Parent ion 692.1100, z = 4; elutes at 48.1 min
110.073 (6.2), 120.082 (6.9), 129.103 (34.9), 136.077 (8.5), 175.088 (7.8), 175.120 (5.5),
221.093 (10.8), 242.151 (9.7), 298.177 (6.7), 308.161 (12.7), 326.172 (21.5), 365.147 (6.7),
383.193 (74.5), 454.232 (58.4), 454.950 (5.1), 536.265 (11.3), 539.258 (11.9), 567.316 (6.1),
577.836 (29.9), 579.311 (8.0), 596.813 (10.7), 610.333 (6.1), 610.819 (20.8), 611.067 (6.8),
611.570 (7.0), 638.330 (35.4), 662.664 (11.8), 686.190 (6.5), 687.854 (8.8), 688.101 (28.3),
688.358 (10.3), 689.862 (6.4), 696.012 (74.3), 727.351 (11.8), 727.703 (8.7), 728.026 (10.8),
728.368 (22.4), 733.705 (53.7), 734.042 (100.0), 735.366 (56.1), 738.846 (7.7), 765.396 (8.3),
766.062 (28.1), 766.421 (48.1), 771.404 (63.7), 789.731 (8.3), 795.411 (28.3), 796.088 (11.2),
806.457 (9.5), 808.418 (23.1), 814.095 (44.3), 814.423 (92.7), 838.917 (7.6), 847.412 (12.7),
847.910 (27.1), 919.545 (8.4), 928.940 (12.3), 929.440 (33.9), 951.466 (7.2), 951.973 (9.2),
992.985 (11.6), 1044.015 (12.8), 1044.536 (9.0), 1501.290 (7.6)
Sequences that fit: {"[Gln->pyro-Glu]-QTIGALLTKYSHSSMQNGVKVYNSR": "near certain"}
PTMs: cyclisation to pyroglutamate on the N-terminus | Formula: C120H193N35O38S | Theoretical neutral mass: 2764.3966 Da | Share of listed intensity explained: 64% | Cleavages seen: 14 of 24 | From protein: Sister chromatid cohesion protein DCC1 (DSCC1, Q9BVC3)
Identified fragments: 734.042 y19 3+ iso1, 814.423 y22 3+ iso1, 383.193 b4, 696.012 y18 3+, 771.404 y20 3+, 454.232 b5, 735.366 y13 2+, 733.705 y19 3+, 766.421 y6, 814.095 y22 3+, 638.330 y5, 326.172 b3, 610.819 y22 4+, 847.412 y15 2+, 308.161 b3-H2O, 928.940 y16 2+, 539.258 y4, 992.985 y17 2+, 536.265 y14 3+, 242.151 internal-IGA, 687.854 parent-NH3 4+, 136.077 immonium Y, 611.067 y22 4+ iso1, 298.177 a3, 365.147 internal-YNS, 110.073 immonium H, 567.316 b6, 175.120 y1

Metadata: The material is from Homo sapiens. Digested with trypsin. Fragmentation was carried out by HCD.